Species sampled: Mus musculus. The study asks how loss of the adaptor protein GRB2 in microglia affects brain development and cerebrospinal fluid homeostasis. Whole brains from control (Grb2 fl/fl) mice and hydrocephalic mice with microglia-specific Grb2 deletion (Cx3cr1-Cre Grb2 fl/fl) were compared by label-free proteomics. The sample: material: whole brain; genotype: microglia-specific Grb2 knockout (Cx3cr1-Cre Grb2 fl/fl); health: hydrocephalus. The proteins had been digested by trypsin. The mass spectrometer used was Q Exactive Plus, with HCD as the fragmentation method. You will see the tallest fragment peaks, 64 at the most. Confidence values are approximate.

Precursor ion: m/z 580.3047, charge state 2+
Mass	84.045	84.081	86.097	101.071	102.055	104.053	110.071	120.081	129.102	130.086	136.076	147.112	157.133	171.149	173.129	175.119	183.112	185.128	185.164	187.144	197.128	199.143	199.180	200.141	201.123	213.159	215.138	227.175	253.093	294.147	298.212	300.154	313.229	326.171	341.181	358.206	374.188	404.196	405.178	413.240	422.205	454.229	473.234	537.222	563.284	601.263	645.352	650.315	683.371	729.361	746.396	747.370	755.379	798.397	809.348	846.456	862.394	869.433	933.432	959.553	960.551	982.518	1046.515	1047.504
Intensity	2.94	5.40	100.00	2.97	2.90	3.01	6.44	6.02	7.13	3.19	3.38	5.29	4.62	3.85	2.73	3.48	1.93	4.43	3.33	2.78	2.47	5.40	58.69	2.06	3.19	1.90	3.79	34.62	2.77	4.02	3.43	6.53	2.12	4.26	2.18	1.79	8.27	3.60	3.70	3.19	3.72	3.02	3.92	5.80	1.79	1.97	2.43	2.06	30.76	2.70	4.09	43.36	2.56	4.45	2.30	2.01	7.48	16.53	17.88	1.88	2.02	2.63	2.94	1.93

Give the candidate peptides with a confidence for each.
ILADPLDQM[+15.9949]K
Conf.: 99%

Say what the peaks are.
86.097: immonium L/I | 199.180: a(2) | 747.370: y(6) | 227.175: b(2) | 683.371: y(6)-64 | 933.432: y(8) | 869.433: y(8)-64 | 374.188: y(6)^2 | 862.394: y(7) | 129.102: y(1)-18 | 300.154: int. LAD | 84.081: immonium K-17 | 147.112: y(1) | 157.133: int. LA-28 | 798.397: y(7)-64 | 185.128: int. LA | 326.171: int. DPL | 294.147: y(2) | 473.234: y(4)-64 | 422.205: y(3) | 405.178: y(3)-17 | 404.196: y(3)-18 | 298.212: b(3) | 413.240: b(4) | 130.086: y(1)-17 | 454.229: int. PLDQ | 104.053: immonium M | 101.071: immonium Q | 84.045: immonium Q-17 | 1046.515: y(9) | 729.361: y(6)-18 | 982.518: y(9)-64 | 650.315: y(5) | 601.263: int. PLDQM[+15.9949] | 358.206: y(3)-64

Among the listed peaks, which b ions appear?
b2, b3 and b4.

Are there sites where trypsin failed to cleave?
No, none.

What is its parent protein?
Reticulon-1 (Rtn1, Q8K0T0), residues 181 to 190.

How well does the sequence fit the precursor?
Taking 580.3050 as the calculated m/z, the error equals -0.5 ppm.